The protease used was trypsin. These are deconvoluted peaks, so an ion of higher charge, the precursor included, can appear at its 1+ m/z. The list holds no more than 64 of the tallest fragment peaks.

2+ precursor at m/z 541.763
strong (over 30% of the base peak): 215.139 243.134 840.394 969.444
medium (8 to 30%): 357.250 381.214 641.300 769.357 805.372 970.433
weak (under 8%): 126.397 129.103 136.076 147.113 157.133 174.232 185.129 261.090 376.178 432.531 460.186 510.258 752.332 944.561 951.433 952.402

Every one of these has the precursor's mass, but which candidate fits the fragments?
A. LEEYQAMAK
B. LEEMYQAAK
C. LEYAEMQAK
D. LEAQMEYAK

D fits best.

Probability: 99%
Assigned peaks:
840.394  y7
215.139  a2
243.134  b2
969.444  y8
641.300  y5
769.357  y6
381.214  y3
147.113  y1
951.433  y8-H2O
752.332  y6-NH3
460.186  internal EAQM
510.258  y4
376.178  y6-H2O++
952.402  y8-NH3
261.090  internal ME
136.076  Imm-Y
129.103  y1-H2O